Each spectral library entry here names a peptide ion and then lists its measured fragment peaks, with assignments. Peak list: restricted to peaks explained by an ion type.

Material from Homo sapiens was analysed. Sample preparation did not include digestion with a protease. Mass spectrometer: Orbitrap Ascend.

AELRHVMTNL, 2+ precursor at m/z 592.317
(216.098 m/z, 14) [int. TN]
(229.118 m/z, 14) [y2-NH3+]
(246.145 m/z, 14) [y2+]
(330.168 m/z, 13) [y3-NH3+]
(347.193 m/z, 8) [y3+]
(353.703 m/z, 30) [b6++]
(469.748 m/z, 12) [b8++]
(470.273 m/z, 11) [b4+]
(478.230 m/z, 7) [y4+]
(526.769 m/z, 40) [b9++]
(583.308 m/z, 13) [precursor-H2O++]
(583.803 m/z, 29) [precursor-NH3++]
(590.301 m/z, 7) [b5-NH3+]
(607.332 m/z, 38) [b5+]
(706.400 m/z, 56) [b6+]
(809.444 m/z, 14) [a7+]
(837.444 m/z, 100) [b7+]
(920.473 m/z, 51) [b8-H2O+]
(938.493 m/z, 17) [b8+]
(983.543 m/z, 11) [y8+]
Confidence in the match: 0.99

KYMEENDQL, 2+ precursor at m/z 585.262
(132.102 m/z, 25) [y1+]
(136.076 m/z, 100) [Imm-Y]
(242.150 m/z, 20) [y2-H2O+]
(243.135 m/z, 22) [y2-NH3+]
(292.166 m/z, 18) [b2+]
(423.206 m/z, 30) [b3+]
(552.251 m/z, 18) [b4+]
(681.293 m/z, 24) [b5+]
(795.340 m/z, 27) [b6+]
(910.364 m/z, 90) [b7+]
(1021.389 m/z, 23) [b8-NH3+]
(1038.425 m/z, 56) [b8+]
Confidence in the match: 0.99

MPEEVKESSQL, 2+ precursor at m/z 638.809
(201.106 m/z, 5) [a2+]
(242.150 m/z, 6) [y2-H2O+]
(243.135 m/z, 7) [y2-NH3+]
(356.146 m/z, 8) [int. PEE]
(358.144 m/z, 6) [b3+]
(487.186 m/z, 5) [b4+]
(564.778 m/z, 7) [y10-NH3++]
(586.255 m/z, 10) [b5+]
(691.364 m/z, 6) [y6+]
(790.430 m/z, 9) [y7+]
(919.471 m/z, 9) [y8+]
(930.433 m/z, 4) [b8+]
(1017.458 m/z, 4) [b9+]
(1048.521 m/z, 12) [y9+]
(1145.571 m/z, 100) [y10+]
(1276.611 m/z, 71) [precursor+]
Confidence in the match: 0.99